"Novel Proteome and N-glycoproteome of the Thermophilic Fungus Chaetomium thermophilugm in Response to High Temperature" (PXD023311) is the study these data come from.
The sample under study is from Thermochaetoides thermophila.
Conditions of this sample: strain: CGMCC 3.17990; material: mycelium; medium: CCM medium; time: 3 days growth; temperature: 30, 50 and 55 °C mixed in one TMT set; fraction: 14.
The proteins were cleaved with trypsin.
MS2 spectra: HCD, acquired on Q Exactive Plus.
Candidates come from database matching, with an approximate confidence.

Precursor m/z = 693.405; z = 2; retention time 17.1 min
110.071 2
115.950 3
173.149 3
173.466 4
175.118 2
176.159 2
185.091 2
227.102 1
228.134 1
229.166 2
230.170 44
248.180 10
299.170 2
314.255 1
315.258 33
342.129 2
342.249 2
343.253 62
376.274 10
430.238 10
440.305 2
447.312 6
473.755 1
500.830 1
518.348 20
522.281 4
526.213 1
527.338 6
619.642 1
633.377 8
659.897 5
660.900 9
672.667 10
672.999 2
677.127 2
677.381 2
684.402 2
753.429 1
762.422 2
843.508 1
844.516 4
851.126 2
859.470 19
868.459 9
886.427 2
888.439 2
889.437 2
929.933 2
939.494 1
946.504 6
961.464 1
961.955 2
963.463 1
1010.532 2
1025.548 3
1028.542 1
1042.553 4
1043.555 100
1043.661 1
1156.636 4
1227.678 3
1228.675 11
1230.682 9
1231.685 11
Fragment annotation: 376.274 = y1 +K[TMT6plex]; 447.312 = y2 +A; 518.348 = y3 +A; 633.377 = y4 +D; 762.422 = y5 +E; 859.470 = y6 +P; 430.238 = y6++; 946.504 = y7 +S; 473.755 = y7++; 1043.555 = y8 +P; 522.281 = y8++; 343.253 = b1 +[TMT6plex]-I; 440.305 = b2 +P; 527.338 = b3 +S; 753.429 = b5 +PE; 868.459 = b6 +D; 939.494 = b7 +A; 1010.532 = b8 +A; 1025.548 = y8-H2O; 315.258 = a1; 684.402 = parent-H2O++; 185.091 = int(PS); 227.102 = int(PE); 342.129 = int(PED); 526.213 = int(PSPED); 230.170 = whole tag
Ranking:
1. [TMT6plex]-IPSPEDAAK[TMT6plex] (prob. 0.99)
Calculated mass: 1384.7968 Da
Explained intensity: 73%
Cleavages seen: 8 of 8
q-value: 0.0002
Protein: Putative transcription factor (CTHT_0036900, G0S7M9)
Residues: 325-333
Residues whose order the peaks leave open: none